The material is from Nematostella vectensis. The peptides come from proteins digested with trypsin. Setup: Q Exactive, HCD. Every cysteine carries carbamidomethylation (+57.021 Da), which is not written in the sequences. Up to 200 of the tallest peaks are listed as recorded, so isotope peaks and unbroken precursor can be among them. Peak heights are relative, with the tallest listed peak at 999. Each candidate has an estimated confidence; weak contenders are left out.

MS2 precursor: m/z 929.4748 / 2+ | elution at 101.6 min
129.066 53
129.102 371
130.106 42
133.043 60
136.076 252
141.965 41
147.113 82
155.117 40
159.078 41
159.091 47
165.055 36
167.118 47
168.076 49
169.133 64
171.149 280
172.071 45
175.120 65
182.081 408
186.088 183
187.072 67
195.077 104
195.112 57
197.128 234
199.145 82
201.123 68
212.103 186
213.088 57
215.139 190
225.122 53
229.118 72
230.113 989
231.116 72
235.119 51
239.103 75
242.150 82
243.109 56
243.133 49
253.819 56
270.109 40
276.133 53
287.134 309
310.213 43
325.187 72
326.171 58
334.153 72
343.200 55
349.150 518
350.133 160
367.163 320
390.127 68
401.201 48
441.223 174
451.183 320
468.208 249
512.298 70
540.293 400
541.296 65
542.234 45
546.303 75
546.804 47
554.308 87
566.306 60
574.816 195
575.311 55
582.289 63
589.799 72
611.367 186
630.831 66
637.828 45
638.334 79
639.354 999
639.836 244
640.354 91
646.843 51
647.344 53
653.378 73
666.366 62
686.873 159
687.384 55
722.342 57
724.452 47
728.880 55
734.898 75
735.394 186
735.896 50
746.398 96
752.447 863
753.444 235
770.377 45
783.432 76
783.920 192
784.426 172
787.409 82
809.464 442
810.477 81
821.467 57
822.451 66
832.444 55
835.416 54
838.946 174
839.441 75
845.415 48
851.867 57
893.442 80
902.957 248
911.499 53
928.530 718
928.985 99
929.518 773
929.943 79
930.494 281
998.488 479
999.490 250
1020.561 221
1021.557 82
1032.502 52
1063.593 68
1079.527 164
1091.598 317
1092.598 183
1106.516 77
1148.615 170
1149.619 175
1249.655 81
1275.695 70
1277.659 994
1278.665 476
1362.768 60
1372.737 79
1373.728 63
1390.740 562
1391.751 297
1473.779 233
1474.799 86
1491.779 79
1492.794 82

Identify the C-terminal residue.
Y, that is, tyrosine.

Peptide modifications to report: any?
No.

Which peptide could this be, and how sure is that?
VVGFHVLGPNAGEITQGY
Confidence: 0.99

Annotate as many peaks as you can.
129.07,internal-AG
136.08,imm Y
159.08,internal-GE-CO
171.15,a(2)+
182.08,y(1)+
186.09,internal-NA
187.07,internal-GE
197.13,internal-IT-H2O
199.15,b(2)+
212.10,internal-PN
215.14,internal-IT
225.12,internal-EI-H2O
230.11,internal-TQ
231.12,internal-TQ isotope
239.10,y(2)+
243.11,internal-NAG
243.13,internal-EI
287.13,internal-TQG
325.19,internal-ITQ-H2O
343.20,internal-ITQ
349.15,y(3)-H2O+
350.13,y(3)-NH3+
367.16,y(3)+
401.20,internal-GEIT
441.22,internal-VGFH
451.18,y(4)-NH3+
468.21,y(4)+
512.30,a(5)+
540.29,b(5)+
541.30,b(5)+ isotope
546.30,b(11)++
546.80,b(11)++ isotope
566.31,b(12)-NH3++
574.82,b(12)++
582.29,internal-PNAGEI
611.37,a(6)+
630.83,b(13)-NH3++
639.35,b(6)+
640.35,b(6)+ isotope
686.87,b(14)-H2O++
724.45,a(7)+
746.40,b(15)++
752.45,b(7)+
753.44,b(7)+ isotope
809.46,b(8)+
838.95,b(17)++
839.44,b(17)++ isotope
1020.56,b(10)+
1021.56,b(10)+ isotope
1091.60,b(11)+
1092.60,b(11)+ isotope
1106.52,y(11)+
1148.62,b(12)+
1149.62,b(12)+ isotope
1277.66,b(13)+
1278.67,b(13)+ isotope
1372.74,b(14)-H2O+
1390.74,b(14)+
1391.75,b(14)+ isotope
1473.78,b(15)-H2O+
1491.78,b(15)+
1492.79,b(15)+ isotope

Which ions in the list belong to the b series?
b2, b5, b6, b7, b8, b10, b11, b12, b13, b14, b15 and b17.

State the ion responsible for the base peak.
Peak at m/z 639.354, assigned b(6)+: the first 6 residues (VVGFHV), charge 1+.

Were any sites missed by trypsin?
None.

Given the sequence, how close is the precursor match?
That is an error of -3.8 ppm, since the calculated m/z is 929.4783.